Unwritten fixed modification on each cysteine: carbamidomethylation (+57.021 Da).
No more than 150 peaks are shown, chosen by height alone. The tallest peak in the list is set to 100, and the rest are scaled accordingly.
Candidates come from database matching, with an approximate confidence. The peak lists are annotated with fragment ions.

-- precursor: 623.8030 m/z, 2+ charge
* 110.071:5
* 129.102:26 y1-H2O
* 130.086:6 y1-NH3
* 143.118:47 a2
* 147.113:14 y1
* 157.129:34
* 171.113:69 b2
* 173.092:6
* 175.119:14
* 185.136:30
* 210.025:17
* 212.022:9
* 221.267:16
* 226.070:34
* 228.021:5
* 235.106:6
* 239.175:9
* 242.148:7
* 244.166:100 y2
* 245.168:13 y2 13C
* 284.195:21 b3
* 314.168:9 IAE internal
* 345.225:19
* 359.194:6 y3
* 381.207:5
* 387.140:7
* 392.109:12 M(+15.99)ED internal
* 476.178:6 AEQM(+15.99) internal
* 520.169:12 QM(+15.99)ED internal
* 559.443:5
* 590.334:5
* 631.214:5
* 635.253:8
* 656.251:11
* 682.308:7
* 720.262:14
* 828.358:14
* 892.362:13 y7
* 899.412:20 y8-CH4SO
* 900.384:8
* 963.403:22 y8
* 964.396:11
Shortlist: {"VAIAEQM(+15.99)EDPK": "99%"}
Chemical formula: C52H87N13O20S
Monoisotopic mass: 1245.5911 Da
Precursor mass error: +0.3 ppm
Matched intensity: 56%
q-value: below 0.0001
Neutral mass: 1245.591 Da

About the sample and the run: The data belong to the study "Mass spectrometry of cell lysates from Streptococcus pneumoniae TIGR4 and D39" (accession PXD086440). Species in the dataset: Streptococcus pneumoniae TIGR4 and Streptococcus pneumoniae D39. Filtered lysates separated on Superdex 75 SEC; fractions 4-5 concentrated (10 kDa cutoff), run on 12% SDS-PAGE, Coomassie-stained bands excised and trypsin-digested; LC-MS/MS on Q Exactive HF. Sample details: strain: TIGR4; genotype: wild type; material: cell lysate; extract: size-exclusion fractions 4-5, >10 kDa, SDS-PAGE band. Proteins were proteolysed with trypsin. Spectra were acquired on Q Exactive HF.